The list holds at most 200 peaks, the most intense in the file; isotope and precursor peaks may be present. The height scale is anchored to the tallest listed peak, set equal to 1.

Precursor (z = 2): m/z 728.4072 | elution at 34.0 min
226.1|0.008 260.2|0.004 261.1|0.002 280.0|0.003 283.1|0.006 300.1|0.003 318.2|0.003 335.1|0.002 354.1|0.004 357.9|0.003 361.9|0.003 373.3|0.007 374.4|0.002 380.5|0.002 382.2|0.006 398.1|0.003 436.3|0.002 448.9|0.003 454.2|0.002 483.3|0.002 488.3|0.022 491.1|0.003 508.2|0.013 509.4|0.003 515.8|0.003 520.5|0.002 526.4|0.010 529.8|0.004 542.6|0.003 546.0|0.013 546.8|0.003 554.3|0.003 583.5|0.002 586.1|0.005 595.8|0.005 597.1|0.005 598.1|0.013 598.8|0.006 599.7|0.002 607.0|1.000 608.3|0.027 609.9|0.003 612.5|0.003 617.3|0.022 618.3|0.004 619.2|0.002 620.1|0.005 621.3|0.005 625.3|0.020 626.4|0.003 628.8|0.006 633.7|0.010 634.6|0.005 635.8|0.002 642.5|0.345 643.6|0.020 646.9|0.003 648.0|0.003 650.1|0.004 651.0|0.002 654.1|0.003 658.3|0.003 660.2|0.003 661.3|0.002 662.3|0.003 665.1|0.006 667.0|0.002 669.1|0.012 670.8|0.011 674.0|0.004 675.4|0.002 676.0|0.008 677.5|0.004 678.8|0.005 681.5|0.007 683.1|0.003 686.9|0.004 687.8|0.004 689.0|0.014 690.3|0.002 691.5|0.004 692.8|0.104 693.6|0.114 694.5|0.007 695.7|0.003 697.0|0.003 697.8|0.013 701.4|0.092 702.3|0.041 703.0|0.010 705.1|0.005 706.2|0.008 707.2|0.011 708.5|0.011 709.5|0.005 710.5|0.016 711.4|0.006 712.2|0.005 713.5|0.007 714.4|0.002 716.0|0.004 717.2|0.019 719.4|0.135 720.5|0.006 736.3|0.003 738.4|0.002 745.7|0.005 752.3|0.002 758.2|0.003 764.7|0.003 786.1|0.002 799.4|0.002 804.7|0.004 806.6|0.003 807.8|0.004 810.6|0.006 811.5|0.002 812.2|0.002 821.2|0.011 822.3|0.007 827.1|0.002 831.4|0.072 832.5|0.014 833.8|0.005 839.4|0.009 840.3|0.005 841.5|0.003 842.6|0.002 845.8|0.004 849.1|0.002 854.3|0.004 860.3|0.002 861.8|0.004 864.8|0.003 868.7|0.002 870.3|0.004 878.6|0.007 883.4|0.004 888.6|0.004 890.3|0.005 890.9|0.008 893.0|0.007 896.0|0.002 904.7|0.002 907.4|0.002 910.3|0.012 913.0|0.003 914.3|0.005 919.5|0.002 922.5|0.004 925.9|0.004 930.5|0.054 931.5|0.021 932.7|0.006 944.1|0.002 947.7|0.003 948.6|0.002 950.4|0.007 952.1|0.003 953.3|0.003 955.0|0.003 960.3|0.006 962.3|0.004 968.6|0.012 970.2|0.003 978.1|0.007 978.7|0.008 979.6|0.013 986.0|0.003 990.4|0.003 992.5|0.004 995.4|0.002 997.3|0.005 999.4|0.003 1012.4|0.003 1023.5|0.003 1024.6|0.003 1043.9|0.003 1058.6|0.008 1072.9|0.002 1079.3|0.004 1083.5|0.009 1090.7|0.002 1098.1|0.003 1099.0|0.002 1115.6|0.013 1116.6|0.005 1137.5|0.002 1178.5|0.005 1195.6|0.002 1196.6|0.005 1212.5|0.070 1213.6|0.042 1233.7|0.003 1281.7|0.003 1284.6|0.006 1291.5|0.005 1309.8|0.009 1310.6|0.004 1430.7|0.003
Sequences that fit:
* ATAPGQVTLEDILK 99%
Share of listed intensity explained: 63%
Backbone bonds with an ion: 7 of 13
Residues the ladder does not order: P4-Q6, T8-L9, D11-K14
Peak annotations: 488.3 y4, 607.0 y11(2+), 608.3 b7-NH3, 617.3 y5, 618.3 y5+i, 642.5 y12(2+), 692.8 y13(2+), 719.4 parent-H2O(2+), 831.4 y7, 832.5 y7+i, 930.5 y8, 931.5 y8+i, 1212.5 y11, 1213.6 y11+i

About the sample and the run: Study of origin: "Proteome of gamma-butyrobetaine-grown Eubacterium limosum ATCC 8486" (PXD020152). Sample source (organism): Eubacterium limosum. Sample conditions: strain: ATCC 8486; genome: CP019962.1; material: cells; treatment: gamma-butyrobetaine as growth substrate; dose: 50 mM; medium: defined anaerobic low salt medium. Peptides were produced with trypsin as the protease. Analysis was carried out on Orbitrap Fusion. Expect fragment mass errors of up to 0.5 m/z.